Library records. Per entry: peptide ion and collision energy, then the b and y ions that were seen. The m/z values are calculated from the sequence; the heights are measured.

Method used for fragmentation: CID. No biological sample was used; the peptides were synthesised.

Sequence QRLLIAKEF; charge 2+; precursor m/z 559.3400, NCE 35
989.614 (rel. 1) [y8] 952.594 (rel. 17) [b8] 833.513 (rel. 20) [y7] 823.551 (rel. 453) [b7]
720.429 (rel. 10) [y6] 695.456 (rel. 359) [b6] 624.419 (rel. 270) [b5] 607.345 (rel. 63) [y5]
511.335 (rel. 72) [b4] 495.311 (rel. 43) [y8++] 494.261 (rel. 138) [y4] 476.801 (rel. 1000) [b8++]
423.224 (rel. 100) [y3] 417.260 (rel. 3) [y7++] 412.279 (rel. 65) [b7++] 398.251 (rel. 21) [b3]
348.232 (rel. 6) [b6++] 304.176 (rel. 2) [y5++] 295.129 (rel. 42) [y2] 285.167 (rel. 17) [b2]
256.171 (rel. 1) [b4++] 247.634 (rel. 1) [y4++] 166.086 (rel. 34) [y1]

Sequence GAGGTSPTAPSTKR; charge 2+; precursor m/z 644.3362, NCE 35
1159.607 (rel. 10) [y12] 1113.553 (rel. 21) [b13] 1102.585 (rel. 6) [y11] 1045.564 (rel. 36) [y10]
985.458 (rel. 5) [b12] 944.516 (rel. 277) [y9] 884.411 (rel. 3) [b11] 857.484 (rel. 1000) [y8]
797.379 (rel. 5) [b10] 760.431 (rel. 63) [y7] 700.326 (rel. 53) [b9] 659.383 (rel. 111) [y6]
629.289 (rel. 43) [b8] 615.826 (rel. 21) [y13++] 588.346 (rel. 550) [y5] 580.307 (rel. 286) [y12++]
557.280 (rel. 3) [b13++] 551.796 (rel. 50) [y11++] 528.241 (rel. 8) [b7] 523.285 (rel. 63) [y10++]
491.294 (rel. 18) [y4] 472.762 (rel. 159) [y9++] 431.188 (rel. 34) [b6] 429.246 (rel. 90) [y8++]
404.262 (rel. 13) [y3] 380.719 (rel. 7) [y7++] 344.156 (rel. 24) [b5] 303.214 (rel. 14) [y2]
243.109 (rel. 10) [b4] 186.087 (rel. 1) [b3]

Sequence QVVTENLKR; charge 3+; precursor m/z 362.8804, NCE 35
859.500 (rel. 1) [y7] 784.420 (rel. 2) [b7] 760.431 (rel. 49) [y6] 671.336 (rel. 1) [b6]
659.383 (rel. 147) [y5] 557.293 (rel. 41) [b5] 530.341 (rel. 488) [y4] 479.788 (rel. 108) [y8++]
456.761 (rel. 159) [b8++] 416.298 (rel. 658) [y3] 327.203 (rel. 103) [b3] 303.214 (rel. 1000) [y2]
208.653 (rel. 4) [y3++]

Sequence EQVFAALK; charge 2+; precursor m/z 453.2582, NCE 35
776.466 (rel. 1) [y7] 759.404 (rel. 6) [b7] 648.408 (rel. 435) [y6] 646.320 (rel. 3) [b6]
575.282 (rel. 3) [b5] 549.340 (rel. 1000) [y5] 504.245 (rel. 2) [b4] 402.271 (rel. 726) [y4]
388.737 (rel. 5) [y7++] 357.177 (rel. 13) [b3] 331.234 (rel. 899) [y3] 324.708 (rel. 38) [y6++]
275.173 (rel. 1) [y5++] 260.197 (rel. 202) [y2] 258.108 (rel. 39) [b2] 147.113 (rel. 70) [y1]

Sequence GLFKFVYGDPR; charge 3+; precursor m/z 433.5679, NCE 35
1124.578 (rel. 1) [b10] 1027.525 (rel. 1) [b9] 912.498 (rel. 3) [b8] 855.476 (rel. 35) [b7]
853.420 (rel. 3) [y7] 706.352 (rel. 1) [y6] 692.413 (rel. 414) [b6] 621.338 (rel. 13) [y10++]
607.283 (rel. 244) [y5] 593.345 (rel. 34) [b5] 564.795 (rel. 1000) [y9++] 514.266 (rel. 314) [b9++]
491.261 (rel. 61) [y8++] 456.753 (rel. 61) [b8++] 446.276 (rel. 25) [b4] 444.220 (rel. 333) [y4]
428.242 (rel. 6) [b7++] 427.214 (rel. 15) [y7++] 387.199 (rel. 80) [y3] 346.710 (rel. 120) [b6++]
318.181 (rel. 28) [b3] 304.145 (rel. 397) [y5++] 297.176 (rel. 3) [b5++] 272.172 (rel. 755) [y2]
222.614 (rel. 29) [y4++] 194.103 (rel. 6) [y3++] 175.119 (rel. 18) [y1] 171.113 (rel. 133) [b2]

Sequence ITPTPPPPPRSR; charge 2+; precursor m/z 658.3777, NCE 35
1141.636 (rel. 28) [b11] 1101.616 (rel. 23) [y10] 1054.604 (rel. 21) [b10] 1004.564 (rel. 20) [y9]
903.516 (rel. 301) [y8] 806.463 (rel. 158) [y7] 801.451 (rel. 8) [b8] 709.410 (rel. 127) [y6]
704.398 (rel. 9) [b7] 612.358 (rel. 61) [y5] 607.345 (rel. 43) [b6] 601.836 (rel. 137) [y11++]
571.322 (rel. 18) [b11++] 551.312 (rel. 639) [y10++] 527.806 (rel. 20) [b10++] 515.305 (rel. 25) [y4]
510.292 (rel. 17) [b5] 502.785 (rel. 39) [y9++] 452.262 (rel. 1000) [y8++] 418.252 (rel. 15) [y3]
413.239 (rel. 31) [b4] 403.735 (rel. 157) [y7++] 355.209 (rel. 204) [y6++] 312.192 (rel. 24) [b3]
262.151 (rel. 14) [y2] 215.139 (rel. 15) [b2]

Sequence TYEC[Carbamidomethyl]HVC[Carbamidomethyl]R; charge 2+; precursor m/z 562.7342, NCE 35
1023.414 (rel. 5) [y7] 950.349 (rel. 72) [b7] 860.350 (rel. 877) [y6] 790.319 (rel. 350) [b6]
731.308 (rel. 1000) [y5] 691.250 (rel. 221) [b5] 571.277 (rel. 528) [y4] 554.192 (rel. 750) [b4]
512.210 (rel. 490) [y7++] 475.678 (rel. 22) [b7++] 434.218 (rel. 490) [y3] 430.679 (rel. 525) [y6++]
395.663 (rel. 3) [b6++] 394.161 (rel. 123) [b3] 366.157 (rel. 245) [y5++] 346.129 (rel. 3) [b5++]
335.150 (rel. 540) [y2] 286.142 (rel. 80) [y4++] 265.118 (rel. 302) [b2] 175.119 (rel. 54) [y1]

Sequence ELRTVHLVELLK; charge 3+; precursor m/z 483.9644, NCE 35
1190.689 (rel. 7) [b10] 1077.605 (rel. 8) [b9] 950.603 (rel. 2) [y8] 948.562 (rel. 18) [b8]
851.535 (rel. 39) [y7] 849.494 (rel. 35) [b7] 736.410 (rel. 205) [b6] 714.476 (rel. 706) [y6]
652.390 (rel. 114) [b11++] 604.380 (rel. 79) [y10++] 601.392 (rel. 692) [y5] 599.351 (rel. 309) [b5]
595.848 (rel. 505) [b10++] 539.306 (rel. 734) [b9++] 526.329 (rel. 22) [y9++] 502.324 (rel. 180) [y4]
500.283 (rel. 23) [b4] 475.805 (rel. 71) [y8++] 474.785 (rel. 190) [b8++] 426.271 (rel. 445) [y7++]
425.251 (rel. 499) [b7++] 399.235 (rel. 17) [b3] 373.281 (rel. 129) [y3] 368.709 (rel. 1000) [b6++]
357.742 (rel. 82) [y6++] 301.200 (rel. 5) [y5++] 300.179 (rel. 7) [b5++] 260.197 (rel. 49) [y2]
250.645 (rel. 1) [b4++] 243.134 (rel. 17) [b2] 200.121 (rel. 2) [b3++] 187.144 (rel. 1) [y3++]
147.113 (rel. 68) [y1] 130.602 (rel. 1) [y2++]

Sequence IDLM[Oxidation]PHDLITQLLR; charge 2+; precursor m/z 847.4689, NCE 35
1519.819 (rel. 33) [b13] 1465.820 (rel. 8) [y12] 1406.735 (rel. 19) [b12] 1352.735 (rel. 15) [y11]
1293.651 (rel. 24) [b11] 1205.700 (rel. 1000) [y10] 1165.592 (rel. 20) [b10] 1108.647 (rel. 46) [y9]
1064.544 (rel. 72) [b9] 971.588 (rel. 193) [y8] 951.460 (rel. 49) [b8] 856.561 (rel. 138) [y7]
838.376 (rel. 349) [b7] 790.927 (rel. 91) [y13++] 760.413 (rel. 18) [b13++] 743.477 (rel. 123) [y6]
733.413 (rel. 714) [y12++] 723.349 (rel. 71) [b6] 676.871 (rel. 95) [y11++] 647.329 (rel. 8) [b11++]
630.393 (rel. 207) [y5] 603.354 (rel. 182) [y10++] 586.291 (rel. 10) [b5] 583.300 (rel. 6) [b10++]
554.827 (rel. 142) [y9++] 529.346 (rel. 58) [y4] 489.238 (rel. 154) [b4] 486.298 (rel. 6) [y8++]
428.784 (rel. 5) [y7++] 419.692 (rel. 5) [b7++] 401.287 (rel. 41) [y3] 342.202 (rel. 61) [b3]
288.203 (rel. 20) [y2]

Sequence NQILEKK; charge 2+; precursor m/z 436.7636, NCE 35
758.477 (rel. 26) [y6] 726.414 (rel. 30) [b6] 630.419 (rel. 1000) [y5] 598.320 (rel. 357) [b5]
517.334 (rel. 471) [y4] 469.277 (rel. 108) [b4] 404.250 (rel. 127) [y3] 379.742 (rel. 131) [y6++]
363.711 (rel. 23) [b6++] 356.193 (rel. 403) [b3] 275.208 (rel. 530) [y2] 259.171 (rel. 4) [y4++]
243.109 (rel. 561) [b2] 147.113 (rel. 93) [y1]

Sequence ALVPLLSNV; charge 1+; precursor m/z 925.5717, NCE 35
854.535 (rel. 1) [y8] 808.493 (rel. 97) [b8] 741.451 (rel. 85) [y7] 694.450 (rel. 93) [b7]
642.382 (rel. 1000) [y6] 607.418 (rel. 216) [b6] 545.329 (rel. 2) [y5] 494.334 (rel. 40) [b5]
432.245 (rel. 20) [y4] 381.250 (rel. 5) [b4] 319.161 (rel. 3) [y3] 284.197 (rel. 2) [b3]

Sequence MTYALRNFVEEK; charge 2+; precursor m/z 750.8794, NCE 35
1369.711 (rel. 6) [y11] 1354.646 (rel. 428) [b11] 1268.663 (rel. 71) [y10] 1225.603 (rel. 1000) [b10]
1105.600 (rel. 95) [y9] 1096.561 (rel. 728) [b9] 1034.563 (rel. 122) [y8] 997.492 (rel. 193) [b8]
921.479 (rel. 127) [y7] 850.424 (rel. 86) [b7] 765.378 (rel. 109) [y6] 736.381 (rel. 161) [b6]
685.359 (rel. 122) [y11++] 677.827 (rel. 22) [b11++] 651.335 (rel. 61) [y5] 634.835 (rel. 147) [y10++]
613.305 (rel. 11) [b10++] 580.280 (rel. 17) [b5] 553.304 (rel. 45) [y9++] 548.784 (rel. 17) [b9++]
517.785 (rel. 12) [y8++] 504.266 (rel. 143) [y4] 499.250 (rel. 10) [b8++] 467.196 (rel. 44) [b4]
425.716 (rel. 3) [b7++] 405.198 (rel. 131) [y3] 396.159 (rel. 29) [b3] 276.155 (rel. 212) [y2]
233.095 (rel. 11) [b2]

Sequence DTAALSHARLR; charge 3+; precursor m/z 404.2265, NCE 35
739.432 (rel. 1) [y6] 696.331 (rel. 2) [b7] 652.400 (rel. 28) [y5] 559.272 (rel. 7) [b6]
548.323 (rel. 24) [y10++] 515.341 (rel. 5) [y4] 497.799 (rel. 1000) [y9++] 472.240 (rel. 27) [b5]
462.280 (rel. 617) [y8++] 462.238 (rel. 617) [b9++] 444.304 (rel. 10) [y3] 426.762 (rel. 216) [y7++]
384.188 (rel. 44) [b8++] 370.220 (rel. 393) [y6++] 359.156 (rel. 62) [b4] 348.669 (rel. 8) [b7++]
326.704 (rel. 75) [y5++] 288.203 (rel. 44) [y2] 288.119 (rel. 44) [b3] 258.174 (rel. 11) [y4++]
217.082 (rel. 122) [b2] 175.119 (rel. 51) [y1]

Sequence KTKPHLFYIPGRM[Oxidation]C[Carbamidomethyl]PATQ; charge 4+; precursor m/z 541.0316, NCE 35
1438.832 (rel. 1) [b12] 1128.656 (rel. 74) [b9] 1033.455 (rel. 10) [y9] 1015.572 (rel. 177) [b8]
966.485 (rel. 22) [y16++] 957.497 (rel. 77) [b16++] 936.403 (rel. 40) [y8] 902.437 (rel. 9) [y15++]
879.381 (rel. 20) [y7] 873.453 (rel. 76) [b14++] 852.509 (rel. 13) [b7] 793.437 (rel. 80) [b13++]
785.381 (rel. 19) [y13++] 728.839 (rel. 133) [y12++] 723.280 (rel. 73) [y6] 719.919 (rel. 438) [b12++]
705.441 (rel. 63) [b6] 655.305 (rel. 85) [y11++] 644.659 (rel. 96) [y16+++] 641.869 (rel. 80) [b11++]
613.358 (rel. 51) [b10++] 592.357 (rel. 156) [b5] 582.637 (rel. 1000) [b14+++] 576.245 (rel. 73) [y5]
564.832 (rel. 869) [b9++] 508.290 (rel. 899) [b8++] 480.282 (rel. 117) [b12+++] 455.298 (rel. 52) [b4]
428.248 (rel. 68) [b11+++] 426.758 (rel. 200) [b7++] 416.214 (rel. 381) [y4] 409.241 (rel. 27) [b10+++]
376.890 (rel. 34) [b9+++] 358.245 (rel. 33) [b3] 353.224 (rel. 323) [b6++] 339.196 (rel. 69) [b8+++]
319.161 (rel. 26) [y3] 296.682 (rel. 99) [b5++] 284.841 (rel. 16) [b7+++] 248.124 (rel. 766) [y2]
230.150 (rel. 168) [b2] 228.152 (rel. 10) [b4++] 198.124 (rel. 2) [b5+++]